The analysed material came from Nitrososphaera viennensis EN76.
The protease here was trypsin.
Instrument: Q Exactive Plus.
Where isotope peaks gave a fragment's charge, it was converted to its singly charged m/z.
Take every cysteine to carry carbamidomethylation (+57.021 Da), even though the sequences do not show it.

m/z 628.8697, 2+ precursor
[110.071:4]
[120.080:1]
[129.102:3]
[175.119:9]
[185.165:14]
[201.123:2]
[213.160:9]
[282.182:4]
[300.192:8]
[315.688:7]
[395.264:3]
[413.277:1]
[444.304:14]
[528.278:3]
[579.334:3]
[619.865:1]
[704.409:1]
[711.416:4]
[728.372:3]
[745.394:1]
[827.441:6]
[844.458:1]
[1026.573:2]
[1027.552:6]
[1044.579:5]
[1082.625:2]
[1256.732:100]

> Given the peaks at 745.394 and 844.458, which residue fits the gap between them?
With a residue mass of 99.068, valine (V) matches the gap of 99.064.

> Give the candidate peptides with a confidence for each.
VLSLVDADRIR
ID confidence: 99%

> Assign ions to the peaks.
- 175.119: y1 +R
- 444.304: y3 +RI
- 315.688: y5^2+ +AD
- 745.394: y6 +D
- 844.458: y7 +V
- 1044.579: y9 +SL
- 579.334: y10^2+ +L
- 213.160: b2 +VL
- 300.192: b3 +S
- 413.277: b4 +L
- 1082.625: b10
- 728.372: y6-17
- 827.441: y7-17
- 1026.573: y9-18
- 1027.552: y9-17
- 282.182: b3-18
- 395.264: b4-18
- 185.165: a2
- 619.865: precursor-18^2+
- 1256.732: precursor
- 201.123: LS internal

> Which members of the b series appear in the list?
b2, b3, b4 and b10.